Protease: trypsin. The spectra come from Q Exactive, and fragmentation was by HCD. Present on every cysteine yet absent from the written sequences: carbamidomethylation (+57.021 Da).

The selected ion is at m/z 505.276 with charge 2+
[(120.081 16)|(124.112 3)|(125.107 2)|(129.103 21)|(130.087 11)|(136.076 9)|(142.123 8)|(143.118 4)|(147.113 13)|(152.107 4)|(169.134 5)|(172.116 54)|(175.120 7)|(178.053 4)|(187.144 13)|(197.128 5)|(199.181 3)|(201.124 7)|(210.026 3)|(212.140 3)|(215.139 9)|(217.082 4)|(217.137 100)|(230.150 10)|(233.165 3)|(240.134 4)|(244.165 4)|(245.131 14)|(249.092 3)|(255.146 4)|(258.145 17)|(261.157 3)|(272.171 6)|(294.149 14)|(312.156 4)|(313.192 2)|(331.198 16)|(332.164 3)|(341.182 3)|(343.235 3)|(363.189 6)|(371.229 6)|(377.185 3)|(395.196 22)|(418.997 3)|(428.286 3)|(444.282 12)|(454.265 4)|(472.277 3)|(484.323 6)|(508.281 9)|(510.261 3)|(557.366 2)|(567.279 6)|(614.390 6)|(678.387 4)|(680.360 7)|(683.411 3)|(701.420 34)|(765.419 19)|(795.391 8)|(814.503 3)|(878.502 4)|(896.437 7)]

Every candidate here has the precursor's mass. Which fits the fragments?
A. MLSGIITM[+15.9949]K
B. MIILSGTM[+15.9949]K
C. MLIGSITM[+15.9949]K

MLSGIITM[+15.9949]K (A). How many b and y ions match? 9 for A, 6 for B and 7 for C.

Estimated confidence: 99%
Ions assigned: 129.103: y1-H2O; 130.087: y1-NH3; 147.113: y1; 217.137: a2; 230.150: y2-CH4SO; 240.134: int LSG-H2O; 245.131: b2; 258.145: int LSG; 294.149: y2; 331.198: y3-CH4SO; 332.164: b3; 371.229: int LSGI; 377.185: y3-H2O; 395.196: y3; 444.282: y4-CH4SO; 508.281: y4; 557.366: y5-CH4SO; 614.390: y6-CH4SO; 678.387: y6; 701.420: y7-CH4SO; 765.419: y7; 814.503: y8-CH4SO; 878.502: y8